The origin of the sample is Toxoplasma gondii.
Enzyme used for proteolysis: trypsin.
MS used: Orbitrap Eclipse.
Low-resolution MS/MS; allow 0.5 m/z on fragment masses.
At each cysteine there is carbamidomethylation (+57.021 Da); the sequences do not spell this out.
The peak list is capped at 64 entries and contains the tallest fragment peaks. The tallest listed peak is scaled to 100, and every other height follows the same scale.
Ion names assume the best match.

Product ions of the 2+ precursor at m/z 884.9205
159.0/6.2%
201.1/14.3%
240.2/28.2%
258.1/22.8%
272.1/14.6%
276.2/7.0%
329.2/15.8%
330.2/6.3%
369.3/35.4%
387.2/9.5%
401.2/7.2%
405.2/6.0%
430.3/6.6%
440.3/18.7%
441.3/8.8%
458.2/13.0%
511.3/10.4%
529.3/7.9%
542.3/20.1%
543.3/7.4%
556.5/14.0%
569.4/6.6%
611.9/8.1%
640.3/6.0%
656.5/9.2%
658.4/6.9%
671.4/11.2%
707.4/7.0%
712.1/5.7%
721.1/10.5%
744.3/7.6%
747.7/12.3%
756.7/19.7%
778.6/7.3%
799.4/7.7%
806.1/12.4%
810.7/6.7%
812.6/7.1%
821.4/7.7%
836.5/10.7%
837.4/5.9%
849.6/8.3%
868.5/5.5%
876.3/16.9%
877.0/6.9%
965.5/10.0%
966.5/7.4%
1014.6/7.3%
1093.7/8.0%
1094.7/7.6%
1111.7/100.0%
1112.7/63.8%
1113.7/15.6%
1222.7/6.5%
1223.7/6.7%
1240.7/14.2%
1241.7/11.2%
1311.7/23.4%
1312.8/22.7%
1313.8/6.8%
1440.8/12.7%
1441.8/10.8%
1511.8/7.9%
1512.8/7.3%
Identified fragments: 159.0 b2; 240.2 b3-H2O; 258.1 b3; 276.2 y2; 329.2 b4; 387.2 y3-H2O; 405.2 y3; 430.3 a5; 440.3 b5-H2O; 458.2 b5; 511.3 b6-H2O; 529.3 b6; 542.3 y4; 543.3 y4 iso1; 556.5 y9²⁺; 611.9 y10-H2O²⁺; 640.3 b7-H2O; 656.5 y11²⁺; 658.4 b7; 671.4 y5; 712.1 y12-H2O²⁺; 721.1 y12²⁺; 747.7 b14²⁺ or y13-H2O²⁺; 756.7 y13²⁺; 799.4 y6; 806.1 y14²⁺; 849.6 y15²⁺; 876.3 prec-H2O²⁺; 1014.6 y8; 1093.7 y9-H2O; 1111.7 y9; 1112.7 y9 iso1; 1222.7 y10-H2O; 1223.7 y10-NH3; 1240.7 y10; 1241.7 y10 iso1; 1311.7 y11; 1312.8 y11 iso1; 1440.8 y12; 1441.8 y12 iso1; 1511.8 y13; 1512.8 y13 iso1
Candidate: ASVAEAEPSQKEHEEK (confidence 0.99)
Mods: none
Calculated monoisotopic mass: 1767.8275 Da
Intensity explained: 75%
Cleavages seen: 13 of 15
Protein match: G protein gamma domain-containing protein (TGME49_252880, S8FDT0)
Protein positions: 2911-2926
Species: Toxoplasma gondii
Observed mass: 1767.826 Da
Order not fixed by the main ion series: S9-Q10, E15-K16